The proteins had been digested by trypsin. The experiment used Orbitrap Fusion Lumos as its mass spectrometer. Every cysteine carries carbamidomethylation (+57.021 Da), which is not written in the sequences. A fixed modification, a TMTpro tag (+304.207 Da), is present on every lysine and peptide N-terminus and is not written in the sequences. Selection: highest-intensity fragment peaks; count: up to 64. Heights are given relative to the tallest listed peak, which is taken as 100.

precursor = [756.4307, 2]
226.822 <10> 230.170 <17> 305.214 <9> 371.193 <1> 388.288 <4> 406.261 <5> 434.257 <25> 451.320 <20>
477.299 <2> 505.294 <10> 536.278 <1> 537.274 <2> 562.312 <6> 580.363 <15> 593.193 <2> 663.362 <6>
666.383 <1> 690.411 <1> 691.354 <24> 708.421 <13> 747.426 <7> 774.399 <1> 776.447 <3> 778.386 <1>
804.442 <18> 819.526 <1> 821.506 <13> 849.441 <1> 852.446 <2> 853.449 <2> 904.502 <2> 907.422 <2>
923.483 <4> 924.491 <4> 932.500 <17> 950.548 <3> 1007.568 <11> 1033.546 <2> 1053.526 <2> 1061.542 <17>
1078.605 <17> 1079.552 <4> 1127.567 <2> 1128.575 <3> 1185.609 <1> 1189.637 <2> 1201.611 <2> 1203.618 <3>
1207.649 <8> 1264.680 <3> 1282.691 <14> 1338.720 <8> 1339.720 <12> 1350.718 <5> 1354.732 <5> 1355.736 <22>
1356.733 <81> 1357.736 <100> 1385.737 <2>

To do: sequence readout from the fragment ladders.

The precursor ion (m/z 756.4307, charge 2+) has a neutral mass of 1510.847 Da.

In the y series, reading runs from the C-terminus and begins at water plus a proton (19.018):
y1 451.320: +432.302 = K(+304.21)
y2 580.363: +129.043 = E
y3 708.421: +128.058 = Q
y4 821.506: +113.085 = L/I
y5 950.548: +129.042 = E
y6 1007.568: +57.020 = G
y7 1078.605: +71.037 = A
Whole peptide (MH+) minus the last y ion: 433.25 = maybe E, after taking off the terminal +304.21

b fragments, read from the N-terminus, starting with one proton (1.007):
b1 434.257: +433.250 = maybe E, after taking off the terminal +304.21
b2 505.294: +71.037 = A
b3 562.312: +57.018 = G
b4 691.354: +129.042 = E
b5 804.442: +113.088 = L/I
b6 932.500: +128.058 = Q
b7 1061.542: +129.042 = E
Between the last b ion and the whole peptide (MH+ - H2O): 432.30 = K(+304.21)

Partial sequence: (433.250 Da)AGELQEK. Each L may be isoleucine.

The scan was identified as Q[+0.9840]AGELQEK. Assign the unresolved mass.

[+304.2071]-Q[+0.9840] weighs 433.250, for the gap of 433.250.
Its calculated mass is 1510.849 Da, and the precursor gives 1510.847.

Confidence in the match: almost certain, 99%
What each peak is: intact tag 305.214, int. ELQ 371.193, a1 406.261, b1 434.257, y1 451.320, a2 477.299, b2 505.294, b3 562.312, y2 580.363, a4 663.362, y3-H2O 690.411, b4 691.354, y3 708.421, precursor-H2O++ 747.426, a5 776.447, b5 804.442, y4 821.506, a6 904.502, b6 932.500, y5 950.548, y6 1007.568, a7 1033.546, b7 1061.542, y7 1078.605